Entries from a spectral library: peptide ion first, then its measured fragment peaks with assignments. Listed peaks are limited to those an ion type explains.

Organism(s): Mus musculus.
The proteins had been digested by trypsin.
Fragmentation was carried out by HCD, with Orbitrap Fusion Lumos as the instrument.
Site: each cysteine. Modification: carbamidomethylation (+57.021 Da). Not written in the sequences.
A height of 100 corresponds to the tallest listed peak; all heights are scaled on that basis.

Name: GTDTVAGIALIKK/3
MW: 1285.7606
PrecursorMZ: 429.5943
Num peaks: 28
129.1017 61 y1-H2O
130.0857 14 y1-NH3
131.0809 58 a2
141.0653 30 b2-H2O
143.1173 19 internal VA-CO
147.1122 28 y1
159.0759 33 b2
171.1122 16 internal VA
173.1278 52 internal TV-CO
185.1277 12 internal IA
189.0864 24 internal TD-CO
199.0706 23 internal TD-H2O
201.1227 16 internal TV
217.0811 41 internal TD
242.1496 20 internal AGI
242.1858 20 internal IK
256.0923 16 b3-H2O
275.2072 50 y2
313.1859 17 internal AGIA
355.2332 22 internal GIAL
388.2911 33 y3
407.2806 15 y8²⁺
501.3755 28 y4
572.4121 69 y5
584.2664 19 b7-H2O
742.5181 67 y7
813.5549 100 y8
912.6230 15 y9
ID confidence: 99%

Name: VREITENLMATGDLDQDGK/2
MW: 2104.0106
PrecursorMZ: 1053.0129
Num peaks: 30
129.1014 27 y1-H2O
147.1114 19 y1
186.1229 13 y2-H2O
204.1332 98 y2
319.1603 57 y3
429.2075 22 y4-H2O
430.1935 42 y4-NH3
447.2194 60 y4
498.3019 21 b4
562.2450 46 y5
675.3313 89 y6
728.3950 35 b6
842.4396 24 b7
847.3824 44 y8
927.5229 19 a8
948.4285 51 y9
955.5204 50 b8
1019.4694 49 y10
1044.0074 44 precursor-H2O²⁺
1044.5043 69 precursor-NH3²⁺
1045.0005 100 precursor-NH3²⁺ isotope
1058.5708 17 a9
1086.5582 70 b9
1150.4973 25 y11
1157.5999 52 b10
1258.6559 33 b11
1430.6987 64 b13
1658.8170 43 b15
1901.9065 18 b17
1902.8976 36 b17 isotope
ID confidence: 99%

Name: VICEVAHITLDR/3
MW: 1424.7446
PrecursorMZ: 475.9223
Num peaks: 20
133.0423 19 imm C(cam)
175.1181 44 y1
185.1640 100 a2
213.1591 15 b2
262.0848 23 internal CE-CO
290.0800 53 internal CE
377.7136 27 y6²⁺
389.1490 34 internal CEV
413.2324 16 y7²⁺
462.7664 17 y8²⁺
504.2776 52 y4
518.2849 9 y9-H2O²⁺
598.7914 21 y10-NH3²⁺
607.3040 61 y10²⁺
617.3627 57 y5
663.8458 13 y11²⁺
754.4223 60 y6
825.4589 76 y7
924.5263 35 y8
1053.5707 11 y9
ID confidence: 99%

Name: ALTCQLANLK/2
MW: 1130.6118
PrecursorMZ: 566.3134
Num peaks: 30
129.1015 11 y1-H2O
130.0855 8 y1-NH3
147.1120 20 y1
157.1328 100 a2
185.1277 58 b2
234.0901 8 internal TC-CO
260.1963 17 y2
262.0849 21 internal TC
286.1757 13 b3
289.0963 13 internal CQ
357.2122 8 y3-NH3
374.2395 29 y3
390.1439 12 internal TCQ
402.1804 6 internal CQL
415.2183 7 y7-NH3²⁺
423.7289 21 y7²⁺
445.2770 49 y4
465.2475 8 y8-H2O²⁺
474.2527 15 y8²⁺
503.2281 8 internal LTCQ
521.7902 7 y9-H2O²⁺
522.2930 8 y9-H2O²⁺ isotope
557.3087 19 precursor-H2O²⁺
558.3617 45 y5
574.2668 7 b5
669.3932 28 y6-NH3
686.4202 53 y6
846.4519 55 y7
930.4777 8 y8-NH3
947.4998 90 y8
ID confidence: 99%

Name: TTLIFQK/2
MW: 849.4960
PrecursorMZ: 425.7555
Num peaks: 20
120.0800 100 imm F
129.1015 34 y1-H2O
130.0854 32 y1-NH3
147.1120 14 y1
175.1068 23 a2
185.0912 10 b2-H2O
187.1431 9 internal TL-CO
199.1797 10 internal LI-CO
203.1017 13 b2
215.1383 7 internal TL
227.1748 11 internal LI
257.1603 8 y2-H2O
258.1439 13 y2-NH3
275.1704 10 y2
276.1339 15 internal FQ
298.1754 6 b3-H2O
422.2394 33 y3
535.3234 19 y4
631.3784 21 y5-NH3
648.4088 19 y5
ID confidence: 99%